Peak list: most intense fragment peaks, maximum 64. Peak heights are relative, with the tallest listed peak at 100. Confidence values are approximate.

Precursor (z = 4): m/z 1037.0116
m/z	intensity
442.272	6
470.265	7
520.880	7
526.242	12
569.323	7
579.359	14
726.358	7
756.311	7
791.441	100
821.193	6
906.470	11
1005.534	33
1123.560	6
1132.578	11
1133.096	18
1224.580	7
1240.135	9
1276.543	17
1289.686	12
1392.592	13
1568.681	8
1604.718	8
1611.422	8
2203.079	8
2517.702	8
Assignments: y4+ = 579.359, y6+ +PD = 791.441, y7+ +D = 906.470, y8+ +V = 1005.534, y11+ +NAV = 1289.686, y20++ = 1132.578, b5+ = 526.242, b7+ +SL = 726.358, b11+ = 1224.580, b15+ = 1568.681, y20-H2O++ = 1123.560
Candidates, best first: {"MVTGHSLTSYFTAGDVVDPEHDSAPLKNAVVDPDKYLR": 0.90}
Modified residues: none | Theoretical neutral mass: 4144.0212 Da | Error: -0.9 ppm | Matched intensity: 63% | Residues whose order the peaks leave open: M1-H5, S6-L7, T8-F11, T12-D15, V16-D18, P19-K27, N28-V30, P33-D34, K35-R38

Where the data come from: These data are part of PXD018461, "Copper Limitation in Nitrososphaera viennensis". Source organism: Nitrososphaera viennensis EN76. Sample conditions: strain: EN76; material: cells; treatment: copper limitation (TETA chelator); time: 13 days; extract: TRIzol protein extract. Proteins were proteolysed with trypsin. Instrument | Q Exactive Plus. Where isotope peaks gave a fragment's charge, it was converted to its singly charged m/z.